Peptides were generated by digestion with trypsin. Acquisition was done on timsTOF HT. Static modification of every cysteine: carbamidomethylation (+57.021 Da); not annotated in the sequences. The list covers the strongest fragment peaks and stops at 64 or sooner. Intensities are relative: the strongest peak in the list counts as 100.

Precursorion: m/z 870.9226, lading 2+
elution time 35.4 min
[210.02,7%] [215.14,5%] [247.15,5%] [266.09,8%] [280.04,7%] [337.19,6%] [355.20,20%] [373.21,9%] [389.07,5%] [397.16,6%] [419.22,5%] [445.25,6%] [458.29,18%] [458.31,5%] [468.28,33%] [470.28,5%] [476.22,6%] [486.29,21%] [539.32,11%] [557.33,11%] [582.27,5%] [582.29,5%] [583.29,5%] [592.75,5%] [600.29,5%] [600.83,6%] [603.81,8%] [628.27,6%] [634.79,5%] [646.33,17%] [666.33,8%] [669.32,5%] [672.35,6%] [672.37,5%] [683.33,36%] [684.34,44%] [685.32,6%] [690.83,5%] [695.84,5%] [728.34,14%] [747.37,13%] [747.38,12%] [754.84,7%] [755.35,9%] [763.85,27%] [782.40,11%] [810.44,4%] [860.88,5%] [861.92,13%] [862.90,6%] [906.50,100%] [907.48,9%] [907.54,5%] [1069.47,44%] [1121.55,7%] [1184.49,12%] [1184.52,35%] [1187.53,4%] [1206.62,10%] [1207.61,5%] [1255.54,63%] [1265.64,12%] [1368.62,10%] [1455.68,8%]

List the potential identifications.
TLASIADN(deam)GDVTYNGTK
Estimated probability: 95%
Next best: n/a

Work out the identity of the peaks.
419.22 → y(4)
582.29 → y(5)
683.33 → y(6)
782.40 → y(7)
1069.47 → y(10)
1184.52 → y(11)
592.75 → y(11)^2+
1255.54 → y(12)
628.27 → y(12)^2+
1368.62 → y(13)
1455.68 → y(14)
728.34 → y(14)^2+
763.85 → y(15)^2+
215.14 → b(2)
373.21 → b(4)
486.29 → b(5)
557.33 → b(6)
672.35 → b(7)
754.84 → y(15)-H2O^2+
355.20 → b(4)-H2O
468.28 → b(5)-H2O
539.32 → b(6)-H2O
458.29 → a(5)
861.92 → p-H2O^2+

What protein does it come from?
Crotonobetainyl-CoA reductase (NEF87_003131, A0ABY6HW85), residues 167 to 183.

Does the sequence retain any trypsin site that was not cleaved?
Count: 0.

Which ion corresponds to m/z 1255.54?
Peak at m/z 1255.54, assigned y(12): the last 12 residues (ADNGDVTYNGTK), charge 1+.